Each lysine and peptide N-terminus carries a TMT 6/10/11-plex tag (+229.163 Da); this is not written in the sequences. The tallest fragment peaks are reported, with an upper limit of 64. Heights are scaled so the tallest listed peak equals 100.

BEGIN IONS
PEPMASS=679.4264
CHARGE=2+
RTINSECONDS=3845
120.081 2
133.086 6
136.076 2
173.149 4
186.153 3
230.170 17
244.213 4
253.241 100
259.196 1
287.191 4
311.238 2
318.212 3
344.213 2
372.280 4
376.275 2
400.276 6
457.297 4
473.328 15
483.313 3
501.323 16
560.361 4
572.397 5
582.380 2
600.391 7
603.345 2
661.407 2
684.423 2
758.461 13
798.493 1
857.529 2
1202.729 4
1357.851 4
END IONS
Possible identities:
1. GLTVPTSPK 99%
Modifications: only the fixed ones; Formula: C56[13C]8H110N12[15N]2O17; Calculated monoisotopic mass: 1356.8382 Da; Error: +0.0 ppm; Intensity explained: 44%; Bond coverage: 8 of 8; Source protein: Programmed cell death protein 4 (PDCD4, Q53EL6); Location: 88-96; Residues whose order the peaks leave open: none
What each peak is: 230.170 -> tag ion; 259.196 -> a1; 287.191 -> b1; 372.280 -> a2; 376.275 -> y1; 400.276 -> b2; 473.328 -> y2; 483.313 -> b3-H2O; 501.323 -> b3; 560.361 -> y3; 572.397 -> a4; 582.380 -> b4-H2O; 600.391 -> b4; 661.407 -> y4; 758.461 -> y5; 798.493 -> b6; 857.529 -> y6; 1357.851 -> precursor

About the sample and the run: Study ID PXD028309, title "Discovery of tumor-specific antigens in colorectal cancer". Material from Homo sapiens was analysed. Digestion protease: trypsin. MS/MS acquired on Orbitrap Exploris 480.